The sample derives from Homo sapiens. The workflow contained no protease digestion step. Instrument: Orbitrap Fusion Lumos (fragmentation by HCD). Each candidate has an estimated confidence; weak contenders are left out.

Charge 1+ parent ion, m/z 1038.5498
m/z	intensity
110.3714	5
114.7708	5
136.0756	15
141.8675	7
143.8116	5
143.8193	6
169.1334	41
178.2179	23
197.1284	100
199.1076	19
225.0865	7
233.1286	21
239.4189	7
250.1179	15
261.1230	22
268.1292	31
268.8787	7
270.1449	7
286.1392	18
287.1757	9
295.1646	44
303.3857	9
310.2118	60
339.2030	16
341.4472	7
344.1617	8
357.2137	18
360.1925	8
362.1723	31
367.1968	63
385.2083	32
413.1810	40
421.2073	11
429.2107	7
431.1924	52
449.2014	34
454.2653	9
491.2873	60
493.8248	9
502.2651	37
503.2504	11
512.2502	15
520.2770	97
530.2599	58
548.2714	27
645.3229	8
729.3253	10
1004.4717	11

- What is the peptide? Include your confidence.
  1. YPTSVPVLY | very strong, 99%

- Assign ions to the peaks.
  a5 = 520.2770, y4 = 491.2873, internal PVL = 310.2118, b5-18 = 530.2599, b4-18 = 431.1924, y2 = 295.1646, b4 = 449.2014, internal PTSV = 385.2083, internal PTS-18 = 268.1292, b3 = 362.1723, b5 = 548.2714, b2 = 261.1230, a2 = 233.1286, internal PTS = 286.1392, imm(Y) = 136.0756, a4 = 421.2073, b6 = 645.3229

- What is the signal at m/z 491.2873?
  It is y4 at m/z 491.2873: the last 4 residues (PVLY), charge 1+.

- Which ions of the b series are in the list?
  b2, b3, b4, b5 and b6.

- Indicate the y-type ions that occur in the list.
  y2 and y4.